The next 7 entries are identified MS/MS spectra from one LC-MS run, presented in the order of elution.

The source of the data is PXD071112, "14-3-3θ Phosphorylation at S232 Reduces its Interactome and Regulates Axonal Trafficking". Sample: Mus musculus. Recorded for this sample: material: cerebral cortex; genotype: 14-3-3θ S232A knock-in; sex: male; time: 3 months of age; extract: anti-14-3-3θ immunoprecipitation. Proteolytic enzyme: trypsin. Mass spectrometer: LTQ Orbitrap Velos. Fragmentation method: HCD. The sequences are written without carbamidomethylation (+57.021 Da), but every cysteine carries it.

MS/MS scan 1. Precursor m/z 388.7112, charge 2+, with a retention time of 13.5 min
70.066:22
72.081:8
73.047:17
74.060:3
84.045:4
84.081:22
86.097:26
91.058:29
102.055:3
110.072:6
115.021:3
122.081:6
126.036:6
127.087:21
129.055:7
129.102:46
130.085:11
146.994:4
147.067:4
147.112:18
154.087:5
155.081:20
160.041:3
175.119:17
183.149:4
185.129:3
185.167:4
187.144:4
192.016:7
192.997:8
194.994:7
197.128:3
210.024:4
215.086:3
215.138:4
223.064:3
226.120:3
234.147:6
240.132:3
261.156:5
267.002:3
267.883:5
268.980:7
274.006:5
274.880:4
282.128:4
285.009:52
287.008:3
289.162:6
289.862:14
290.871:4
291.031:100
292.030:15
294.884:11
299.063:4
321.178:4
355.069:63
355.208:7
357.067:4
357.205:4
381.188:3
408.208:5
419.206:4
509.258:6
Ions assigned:
70.066 → Imm-P
74.060 → Imm-T
84.081 → Imm-K-NH3
86.097 → Imm-L/I
127.087 → a2
129.102 → y1-H2O
130.085 → y1-NH3
147.112 → y1
155.081 → b2
234.147 → y2
321.178 → y3
408.208 → y4
509.258 → y5
Matches:
#1 GPITSSSK	99%

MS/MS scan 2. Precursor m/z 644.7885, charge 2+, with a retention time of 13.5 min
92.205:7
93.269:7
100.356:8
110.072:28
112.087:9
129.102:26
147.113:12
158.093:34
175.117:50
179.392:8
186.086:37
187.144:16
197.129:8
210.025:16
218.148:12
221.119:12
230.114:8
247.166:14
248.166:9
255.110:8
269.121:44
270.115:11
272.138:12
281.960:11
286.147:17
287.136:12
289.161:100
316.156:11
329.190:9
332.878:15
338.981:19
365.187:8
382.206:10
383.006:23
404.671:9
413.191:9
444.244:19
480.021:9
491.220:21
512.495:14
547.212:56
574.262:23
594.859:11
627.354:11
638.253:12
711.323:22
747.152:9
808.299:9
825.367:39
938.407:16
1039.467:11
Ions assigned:
110.072 → Imm-H
112.087 → Imm-R-NH3
158.093 → a2
175.117 → y1
186.086 → b2
269.121 → b3-H2O
272.138 → y2-NH3
287.136 → b3
289.161 → y2
382.206 → b4-H2O
491.220 → y4
638.253 → y5
Matches:
#1 NATLNHM[+15.9949]SDNR	99%

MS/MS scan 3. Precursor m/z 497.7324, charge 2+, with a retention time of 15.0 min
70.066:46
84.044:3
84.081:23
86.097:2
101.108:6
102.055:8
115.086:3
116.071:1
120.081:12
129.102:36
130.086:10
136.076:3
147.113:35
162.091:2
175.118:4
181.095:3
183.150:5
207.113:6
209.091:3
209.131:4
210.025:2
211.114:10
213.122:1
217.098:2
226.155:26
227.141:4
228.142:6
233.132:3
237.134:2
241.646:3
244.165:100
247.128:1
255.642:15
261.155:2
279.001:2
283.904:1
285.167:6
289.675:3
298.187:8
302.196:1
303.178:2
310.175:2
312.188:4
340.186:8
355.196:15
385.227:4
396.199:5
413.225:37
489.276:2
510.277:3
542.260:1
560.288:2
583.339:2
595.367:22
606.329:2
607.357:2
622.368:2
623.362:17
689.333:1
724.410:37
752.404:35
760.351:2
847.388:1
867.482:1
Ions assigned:
84.044 → Imm-E-H2O
102.055 → Imm-E
120.081 → Imm-F
175.118 → y1
207.113 → a2
217.098 → b2-H2O
303.178 → y2
542.260 → y4-H2O
560.288 → y4
689.333 → y5
760.351 → y6
847.388 → y7
Matches:
#1 FSAEQEQR	90%
Looks chimeric with: ARGQPLEPK, 2+, precursor 498.29. Ions: y1 147.113, y2 244.165, b3 285.167, b4 413.225, b5 510.277, b6 623.362, b7 752.404

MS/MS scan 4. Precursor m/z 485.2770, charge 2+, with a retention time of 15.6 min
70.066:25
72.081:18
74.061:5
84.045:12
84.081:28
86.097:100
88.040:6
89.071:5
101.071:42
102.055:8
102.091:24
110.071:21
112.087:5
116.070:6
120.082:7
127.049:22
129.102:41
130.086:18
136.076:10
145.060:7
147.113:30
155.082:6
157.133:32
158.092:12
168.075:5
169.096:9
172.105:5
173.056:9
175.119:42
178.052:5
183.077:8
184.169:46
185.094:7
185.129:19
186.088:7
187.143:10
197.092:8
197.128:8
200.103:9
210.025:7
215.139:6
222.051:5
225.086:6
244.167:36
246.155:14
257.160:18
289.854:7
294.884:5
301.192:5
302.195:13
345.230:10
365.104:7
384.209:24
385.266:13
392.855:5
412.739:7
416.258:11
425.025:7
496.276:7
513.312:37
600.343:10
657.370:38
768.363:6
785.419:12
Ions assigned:
70.066 → Imm-P
72.081 → Imm-V
84.045 → Imm-Q-NH3
86.097 → Imm-L/I
101.071 → Imm-Q
112.087 → Imm-R-NH3
127.049 → internal-GS-H2O
145.060 → internal-GS
157.133 → a2
158.092 → y1-NH3
169.096 → internal-PA
175.119 → y1
185.129 → b2
186.088 → internal-QG
200.103 → internal-AQ
246.155 → y2
257.160 → y5^2
345.230 → y3
384.209 → y8-H2O^2
416.258 → y4
513.312 → y5
600.343 → y6
657.370 → y7
785.419 → y8
Matches:
#1 LAQGSPAVAR	99%

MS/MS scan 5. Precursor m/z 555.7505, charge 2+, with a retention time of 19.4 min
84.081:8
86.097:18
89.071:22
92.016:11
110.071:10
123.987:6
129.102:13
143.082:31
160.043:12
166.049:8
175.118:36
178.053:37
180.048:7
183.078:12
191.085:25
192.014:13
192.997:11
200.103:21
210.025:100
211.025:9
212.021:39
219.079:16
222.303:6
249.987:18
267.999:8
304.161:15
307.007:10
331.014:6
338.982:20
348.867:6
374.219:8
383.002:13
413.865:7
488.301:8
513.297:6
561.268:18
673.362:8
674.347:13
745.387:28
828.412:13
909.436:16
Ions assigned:
86.097 → Imm-L/I
175.118 → y1
191.085 → a2
219.079 → b2
304.161 → y2
561.268 → y4
674.347 → y5
745.387 → y6
Matches:
#1 SMM[+15.9949]ALQEER	99%

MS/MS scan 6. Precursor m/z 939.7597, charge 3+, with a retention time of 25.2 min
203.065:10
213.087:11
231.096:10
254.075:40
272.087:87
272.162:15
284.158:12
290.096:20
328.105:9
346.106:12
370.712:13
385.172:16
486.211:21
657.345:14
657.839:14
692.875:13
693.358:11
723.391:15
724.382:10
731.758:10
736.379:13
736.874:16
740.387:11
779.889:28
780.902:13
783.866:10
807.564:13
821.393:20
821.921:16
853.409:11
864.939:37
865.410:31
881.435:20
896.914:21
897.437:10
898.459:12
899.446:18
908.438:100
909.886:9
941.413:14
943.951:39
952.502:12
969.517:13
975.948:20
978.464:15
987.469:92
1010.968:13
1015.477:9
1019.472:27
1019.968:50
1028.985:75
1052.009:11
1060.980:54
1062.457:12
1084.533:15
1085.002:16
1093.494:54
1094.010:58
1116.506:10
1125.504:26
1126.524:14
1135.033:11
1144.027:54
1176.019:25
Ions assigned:
203.065 → b2
272.087 → b3-H2O
290.096 → b3
370.712 → y7^2
385.172 → b4-H2O
486.211 → b5-H2O
657.345 → y14^2
723.391 → y7-NH3
736.379 → y16^2
736.874 → y16^2 iso1
779.889 → y17^2
853.409 → y18^2
896.914 → y19^2
952.502 → y10-NH3
969.517 → y10
975.948 → y21^2
1010.968 → y22-NH3^2
1019.472 → y22^2
1019.968 → y22^2 iso1
Matches:
#1 DSSLTEM[+15.9949]SASSM[+15.9949]SSAGSTVASAGPSARPR	90%

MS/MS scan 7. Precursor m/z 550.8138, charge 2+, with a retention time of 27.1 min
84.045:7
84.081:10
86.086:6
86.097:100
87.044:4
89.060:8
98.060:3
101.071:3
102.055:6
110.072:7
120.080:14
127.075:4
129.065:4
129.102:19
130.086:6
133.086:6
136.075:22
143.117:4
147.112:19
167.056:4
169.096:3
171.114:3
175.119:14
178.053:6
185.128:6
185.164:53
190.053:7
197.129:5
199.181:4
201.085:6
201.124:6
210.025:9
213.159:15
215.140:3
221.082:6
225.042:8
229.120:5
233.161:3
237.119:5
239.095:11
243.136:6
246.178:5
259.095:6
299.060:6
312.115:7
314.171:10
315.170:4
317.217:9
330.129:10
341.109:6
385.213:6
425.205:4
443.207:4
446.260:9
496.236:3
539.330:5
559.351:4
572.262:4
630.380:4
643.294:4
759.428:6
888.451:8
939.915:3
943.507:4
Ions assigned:
84.045 → Imm-E-H2O
84.081 → Imm-K-NH3
86.097 → Imm-L/I
102.055 → Imm-E
129.102 → y1-H2O
130.086 → y1-NH3
143.117 → internal-AV-CO
147.112 → y1
171.114 → internal-AV
185.128 → internal-AL
185.164 → a2
201.085 → internal-EA
213.159 → b2
246.178 → y2
314.171 → internal-EAL
317.217 → y3
330.129 → internal-EEA
446.260 → y4
630.380 → y6
759.428 → y7
Matches:
#1 IVEEALEAVK	99%